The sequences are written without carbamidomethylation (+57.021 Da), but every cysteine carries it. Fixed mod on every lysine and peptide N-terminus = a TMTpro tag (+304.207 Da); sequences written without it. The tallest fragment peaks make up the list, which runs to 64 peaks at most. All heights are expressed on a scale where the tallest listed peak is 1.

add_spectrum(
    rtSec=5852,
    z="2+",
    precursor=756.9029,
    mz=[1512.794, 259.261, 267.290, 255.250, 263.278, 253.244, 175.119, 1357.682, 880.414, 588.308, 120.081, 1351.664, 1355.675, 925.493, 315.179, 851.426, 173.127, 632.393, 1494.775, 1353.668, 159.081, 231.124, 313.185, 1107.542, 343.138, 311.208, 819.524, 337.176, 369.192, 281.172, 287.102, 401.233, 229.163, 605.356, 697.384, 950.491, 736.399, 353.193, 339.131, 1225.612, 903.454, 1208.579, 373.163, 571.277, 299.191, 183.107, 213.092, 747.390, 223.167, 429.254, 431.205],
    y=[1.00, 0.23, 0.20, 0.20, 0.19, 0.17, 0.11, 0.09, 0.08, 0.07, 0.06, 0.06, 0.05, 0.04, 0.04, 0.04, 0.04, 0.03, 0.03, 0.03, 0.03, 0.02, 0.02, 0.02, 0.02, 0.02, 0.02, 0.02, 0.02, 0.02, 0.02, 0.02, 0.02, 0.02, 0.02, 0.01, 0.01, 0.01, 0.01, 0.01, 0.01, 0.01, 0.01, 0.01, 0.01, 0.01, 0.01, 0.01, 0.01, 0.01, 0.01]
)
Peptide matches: {"TGFSLDNGELR": "highly likely"}
Elemental formula: C59[13C]7H106N16[15N]2O22 | Mass error: +0.5 ppm | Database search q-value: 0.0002 | Source protein: NSFL1 cofactor p47 (Nsfl1c, G3H6Y6) | Residues: 191-201 | Organism: Cricetulus griseus | Observed mass: 1511.791 Da
Fragment ions: 120.081 [immonium F], 175.119 [y1], 588.308 [y5], 697.384 [b4], 903.454 [y8], 925.493 [b6], 1107.542 [y10], 1208.579 [b9-NH3], 1225.612 [b9], 1512.794 [precursor]
Likely interfering peptide: SNVMDVQGSTEPSAIK/3 at m/z 757.74, with 605.356 [b3], 736.399 [b4], 819.524 [y5], 851.426 [b5], 950.491 [b6]

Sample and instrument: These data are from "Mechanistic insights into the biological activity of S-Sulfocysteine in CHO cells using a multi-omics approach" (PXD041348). This sample is of Cricetulus griseus origin. Experimental condition: run type: fraction series; strain: CHO-K1 GS; material: cells; extract: tryptic peptides, high pH reversed-phase fraction; fraction: fraction 2. Digestion enzyme: trypsin. Run on timsTOF Pro.